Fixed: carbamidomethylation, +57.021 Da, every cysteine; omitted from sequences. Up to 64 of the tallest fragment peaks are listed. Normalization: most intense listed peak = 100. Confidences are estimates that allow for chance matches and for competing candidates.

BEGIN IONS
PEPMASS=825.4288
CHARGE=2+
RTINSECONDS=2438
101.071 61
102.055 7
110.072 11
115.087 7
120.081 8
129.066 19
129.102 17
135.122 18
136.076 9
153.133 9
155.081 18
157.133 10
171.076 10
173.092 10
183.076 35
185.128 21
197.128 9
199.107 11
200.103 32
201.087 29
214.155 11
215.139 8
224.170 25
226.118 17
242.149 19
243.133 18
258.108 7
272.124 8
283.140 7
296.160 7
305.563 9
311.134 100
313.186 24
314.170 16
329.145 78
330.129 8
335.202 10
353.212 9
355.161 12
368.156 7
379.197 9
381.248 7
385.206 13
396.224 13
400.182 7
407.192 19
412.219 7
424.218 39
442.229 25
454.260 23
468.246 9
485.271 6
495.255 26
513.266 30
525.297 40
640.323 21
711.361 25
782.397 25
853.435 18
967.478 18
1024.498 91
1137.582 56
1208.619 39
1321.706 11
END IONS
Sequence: EAQLALGNAAADATEAK(+6.02), very high
Modified residues: a heavy SILAC label on K17 | Theoretical neutral mass: 1648.8364 Da | Protein: Laminin subunit gamma-1 (Lamc1, P02468) | Species: Mus musculus | Order not shown by the fragments: E1-A2
Interpreted peaks: {"y_1+": 153.133, "y_2+": 224.170, "y_3+": 353.212, "y_4+": 454.260, "y_5+": 525.297, "y_6+": 640.323, "y_7+": 711.361, "y_8+": 782.397, "y_9+": 853.435, "y_10+": 967.478, "y_11+": 1024.498, "y_12+": 1137.582, "y_13+": 1208.619, "y_14+": 1321.706, "b_2+": 201.087, "b_3+": 329.145, "b_4+": 442.229, "b_5+": 513.266, "y_1-H2O+": 135.122, "y_3-H2O+": 335.202, "b_2-H2O+": 183.076, "b_3-H2O+": 311.134, "b_4-H2O+": 424.218, "b_5-H2O+": 495.255, "a_1+": 102.055, "a_2+": 173.092, "a_5+": 485.271, "internal LA-CO": 157.133, "internal LA": 185.128, "internal AQ": 200.103, "internal QL-CO": 214.155, "internal QL": 242.149, "internal AAD": 258.108, "internal AQL": 313.186, "imm Q": 101.071}

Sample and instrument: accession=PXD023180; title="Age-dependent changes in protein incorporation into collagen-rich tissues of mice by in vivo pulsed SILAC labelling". Sample source (organism): Mus musculus. The sample: treatment: pulsed SILAC heavy lysine diet. The proteins were cleaved with trypsin. The fragments were produced by HCD.